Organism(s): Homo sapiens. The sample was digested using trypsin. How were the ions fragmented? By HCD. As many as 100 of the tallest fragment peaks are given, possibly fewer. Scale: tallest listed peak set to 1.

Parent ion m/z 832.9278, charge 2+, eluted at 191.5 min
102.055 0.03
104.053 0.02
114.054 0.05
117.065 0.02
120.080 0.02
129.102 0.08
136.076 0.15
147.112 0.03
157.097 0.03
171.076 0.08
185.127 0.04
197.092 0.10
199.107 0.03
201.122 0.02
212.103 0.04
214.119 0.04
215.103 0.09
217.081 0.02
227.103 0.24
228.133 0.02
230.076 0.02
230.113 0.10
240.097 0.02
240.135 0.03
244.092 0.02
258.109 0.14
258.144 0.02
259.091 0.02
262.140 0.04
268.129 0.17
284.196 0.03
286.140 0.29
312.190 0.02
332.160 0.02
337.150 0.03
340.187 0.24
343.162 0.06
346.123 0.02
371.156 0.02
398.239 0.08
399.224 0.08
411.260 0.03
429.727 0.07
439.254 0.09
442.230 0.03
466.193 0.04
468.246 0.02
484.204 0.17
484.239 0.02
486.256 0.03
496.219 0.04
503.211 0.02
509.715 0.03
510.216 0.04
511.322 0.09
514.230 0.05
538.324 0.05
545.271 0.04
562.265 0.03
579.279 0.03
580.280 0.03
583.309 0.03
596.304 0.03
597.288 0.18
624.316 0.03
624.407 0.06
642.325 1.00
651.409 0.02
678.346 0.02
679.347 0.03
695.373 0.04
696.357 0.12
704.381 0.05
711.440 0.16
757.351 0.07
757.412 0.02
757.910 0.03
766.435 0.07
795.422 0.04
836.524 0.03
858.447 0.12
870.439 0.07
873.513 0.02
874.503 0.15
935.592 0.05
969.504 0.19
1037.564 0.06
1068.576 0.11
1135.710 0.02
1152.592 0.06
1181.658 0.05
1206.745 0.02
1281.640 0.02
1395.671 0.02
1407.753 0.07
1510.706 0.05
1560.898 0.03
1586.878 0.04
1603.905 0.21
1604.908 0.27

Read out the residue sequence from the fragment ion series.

The neutral mass calculated from the precursor m/z 832.9278 and charge 2+ is 1663.841 Da.

y series read C-terminus first; origin at water plus a proton (19.018):
y1 147.112: +128.094 = K
y2 262.140: +115.028 = D
y4 545.271: +283.131 = a gap, perhaps P + W
y5 642.325: +97.054 = P
y6 757.351: +115.026 = D
y7 870.439: +113.088 = L/I
y8 969.504: +99.065 = V
y9 1068.576: +99.072 = V
y10 1181.658: +113.082 = L/I
y12 1407.753: +226.095 = a gap, perhaps E + P
Difference between MH+ and the last y ion: 257.10 = a gap, perhaps C(+57.02) + P, or E + Q

b series, read from the N-terminus, starting from a proton (1.007):
b1 114.054: +113.047 = A with the terminal +42.01
b2 171.076: +57.022 = G
b3 258.109: +87.033 = S
b5 484.204: +226.095 = a gap, perhaps E + P
b6 597.288: +113.084 = L/I
b7 696.357: +99.069 = V
b8 795.422: +99.065 = V

These singly charged ions give only part of the sequence: [Acetyl]-AGS(226.095 Da)LVVLDP(283.131 Da)DK. Read L as L or I.

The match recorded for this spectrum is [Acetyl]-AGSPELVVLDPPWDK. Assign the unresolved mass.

226.095: PE, 226.095 by calculation
283.131: PW, 283.132 by calculation
Whole peptide: calculated 1663.846 Da, measured 1663.841.

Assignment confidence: high, 99%
Fragment assignments: 102.06 immonium E | 114.05 b1 | 129.10 y1-H2O | 147.11 y1 | 171.08 b2 | 230.11 a3 | 240.10 b3-H2O | 258.11 b3 | 262.14 y2 | 337.15 b4-H2O | 340.19 int(PEL) | 371.16 int(GSPE) | 439.25 int(PELV) | 466.19 b5-H2O | 484.20 b5 | 496.22 int(DPPW) | 538.32 int(PELVV) | 545.27 y4 | 579.28 b6-H2O | 597.29 b6 | 624.32 y5-H2O | 642.33 y5 | 651.41 int(PELVVL) | 678.35 b7-H2O | 695.37 y12-H2O²⁺ | 696.36 b7 | 704.38 y12²⁺ | 757.35 y6 | 795.42 b8 | 870.44 y7 | 969.50 y8 | 1068.58 y9 | 1181.66 y10 | 1407.75 y12